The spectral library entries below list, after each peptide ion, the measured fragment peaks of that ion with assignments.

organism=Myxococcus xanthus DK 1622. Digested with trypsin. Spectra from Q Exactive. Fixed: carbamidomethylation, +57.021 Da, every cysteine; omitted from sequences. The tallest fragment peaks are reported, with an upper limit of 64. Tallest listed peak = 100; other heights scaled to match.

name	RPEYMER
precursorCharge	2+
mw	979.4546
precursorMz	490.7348
921.41: 7, 824.36: 41 = y6,
806.35: 13 = b6, 789.32: 7 = b6-NH3,
778.35: 10 = a6, 764.41: 46,
727.31: 7 = y5, 718.30: 33,
703.34: 4, 677.30: 12 = b5,
601.34: 22, 598.27: 12 = y4,
546.27: 9 = b4, 516.24: 9,
482.22: 54 = p-NH3(2+), 481.73: 13 = p-H2O(2+),
473.29: 22, 461.21: 13,
412.68: 9 = y6(2+), 401.21: 41,
383.20: 8 = b3, 322.19: 9,
303.18: 10, 292.13: 6,
286.15: 3 = y2-H2O, 276.17: 7,
269.12: 9, 263.14: 9,
254.16: 7 = b2, 235.14: 56,
227.10: 4, 216.10: 52,
215.14: 6, 204.13: 3,
199.07: 13, 198.09: 5,
185.16: 10, 181.06: 19,
175.12: 100 = y1, 173.09: 7,
158.09: 19 = y1-NH3, 157.11: 22 = y1-H2O,
147.11: 7, 145.10: 4,
141.07: 4, 136.08: 100 = imm. Y,
130.09: 7, 129.10: 28,
129.07: 3, 120.08: 3,
116.07: 11, 115.09: 8,
112.09: 30 = imm. R-NH3, 110.07: 19,
105.07: 50, 104.05: 15 = imm. M,
102.06: 15 = imm. E, 101.07: 7,
86.10: 42, 84.08: 27,
84.04: 11 = imm. E-H2O, 74.06: 6,
72.08: 34, 70.07: 76 = imm. P
Conf.: 0.99